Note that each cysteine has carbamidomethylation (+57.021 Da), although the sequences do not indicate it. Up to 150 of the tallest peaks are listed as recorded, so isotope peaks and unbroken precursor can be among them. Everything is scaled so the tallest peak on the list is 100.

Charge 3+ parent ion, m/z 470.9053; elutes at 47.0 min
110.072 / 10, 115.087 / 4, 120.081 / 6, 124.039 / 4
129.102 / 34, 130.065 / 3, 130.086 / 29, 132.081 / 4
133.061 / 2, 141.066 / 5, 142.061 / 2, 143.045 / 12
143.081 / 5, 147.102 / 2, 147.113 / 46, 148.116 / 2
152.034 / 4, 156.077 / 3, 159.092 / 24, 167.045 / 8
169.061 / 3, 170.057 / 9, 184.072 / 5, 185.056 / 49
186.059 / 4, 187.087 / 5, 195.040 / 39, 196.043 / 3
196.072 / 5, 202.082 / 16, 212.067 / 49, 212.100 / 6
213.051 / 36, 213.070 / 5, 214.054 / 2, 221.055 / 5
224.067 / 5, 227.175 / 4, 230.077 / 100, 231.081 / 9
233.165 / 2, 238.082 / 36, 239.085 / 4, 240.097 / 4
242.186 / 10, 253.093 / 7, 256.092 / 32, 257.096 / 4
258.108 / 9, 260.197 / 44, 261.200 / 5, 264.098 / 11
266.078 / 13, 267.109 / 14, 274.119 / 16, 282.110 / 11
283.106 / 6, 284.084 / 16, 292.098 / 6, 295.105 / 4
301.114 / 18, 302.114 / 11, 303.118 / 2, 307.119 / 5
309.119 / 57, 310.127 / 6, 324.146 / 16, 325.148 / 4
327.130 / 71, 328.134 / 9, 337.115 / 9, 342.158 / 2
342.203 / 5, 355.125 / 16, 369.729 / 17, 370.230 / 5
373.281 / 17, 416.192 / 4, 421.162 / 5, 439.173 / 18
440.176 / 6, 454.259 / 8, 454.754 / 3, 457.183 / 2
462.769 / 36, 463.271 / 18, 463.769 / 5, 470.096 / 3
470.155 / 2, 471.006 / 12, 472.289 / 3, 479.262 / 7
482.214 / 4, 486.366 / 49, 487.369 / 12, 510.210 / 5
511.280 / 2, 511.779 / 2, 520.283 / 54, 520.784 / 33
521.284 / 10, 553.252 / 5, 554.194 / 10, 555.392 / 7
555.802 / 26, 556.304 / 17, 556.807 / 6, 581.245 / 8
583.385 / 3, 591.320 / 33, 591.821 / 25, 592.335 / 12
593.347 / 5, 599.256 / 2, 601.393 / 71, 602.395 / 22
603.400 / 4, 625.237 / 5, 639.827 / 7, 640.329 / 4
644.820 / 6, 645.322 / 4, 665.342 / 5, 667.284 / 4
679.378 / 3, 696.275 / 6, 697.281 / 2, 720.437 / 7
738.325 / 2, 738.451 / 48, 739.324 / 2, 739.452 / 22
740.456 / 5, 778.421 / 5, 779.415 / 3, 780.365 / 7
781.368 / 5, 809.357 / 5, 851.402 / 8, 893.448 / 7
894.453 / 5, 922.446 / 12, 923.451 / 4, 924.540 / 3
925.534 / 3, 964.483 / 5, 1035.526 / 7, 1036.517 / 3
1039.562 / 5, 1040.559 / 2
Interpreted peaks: [(147.113, "y1"), (260.197, "y2"), (373.281, "y3"), (486.366, "y4"), (601.393, "y5"), (738.451, "y6"), (369.729, "y6(2+)"), (924.540, "y7"), (462.769, "y7(2+)"), (1039.562, "y8"), (520.283, "y8(2+)"), (555.802, "y9(2+)"), (591.320, "y10(2+)"), (230.077, "b2"), (301.114, "b3"), (129.102, "y1-H2O"), (130.086, "y1-NH3"), (242.186, "y2-H2O"), (454.259, "y7-NH3(2+)"), (511.280, "y8-H2O(2+)"), (639.827, "y11-NH3(2+)"), (212.067, "b2-H2O"), (213.051, "b2-NH3"), (283.106, "b3-H2O"), (355.125, "b4-NH3"), (202.082, "a2"), (115.087, "AA-CO internal"), (143.081, "AA internal"), (227.175, "LI internal"), (253.093, "HN(+0.98) internal"), (258.108, "AAD internal"), (274.119, "DW-CO internal"), (302.114, "DW internal"), (324.146, "WH internal"), (342.203, "N(+0.98)LI internal"), (439.173, "DWH internal"), (479.262, "HN(+0.98)LI internal"), (510.210, "ADWH internal"), (110.072, "imm(H)"), (159.092, "imm(W)"), (148.116, "y1 M+1"), (213.070, "b2-H2O M+1"), (214.054, "b2-NH3 M+1"), (231.081, "b2 M+1"), (261.200, "y2 M+1"), (303.118, "DW internal M+1"), (325.148, "WH internal M+1"), (370.230, "y6(2+) M+1"), (440.176, "DWH internal M+1"), (463.271, "y7(2+) M+1"), (463.769, "y7(2+) M+2"), (487.369, "y4 M+1"), (511.779, "y8-H2O(2+) M+1"), (520.784, "y8(2+) M+1"), (521.284, "y8(2+) M+2"), (556.304, "y9(2+) M+1"), (556.807, "y9(2+) M+2"), (591.821, "y10(2+) M+1"), (602.395, "y5 M+1"), (603.400, "y5 M+2"), (640.329, "y11-NH3(2+) M+1"), (739.452, "y6 M+1"), (740.456, "y6 M+2"), (1040.559, "y8 M+1")]
Putative IDs:
1. DNAADWHN(+0.98)LILK	0.99
Calculated monoisotopic mass: 1409.6939 Da
Error: +0.1 ppm
Share of listed intensity explained: 61%
Bond coverage: 10 of 11
From protein: Cyclin-dependent kinase 2-interacting protein (CINP, Q9BW66)
Organism: Homo sapiens
Residues the ladder does not order: D1-N2

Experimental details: The sample comes from Homo sapiens. The digestion used trypsin. Ions fragmented via HCD.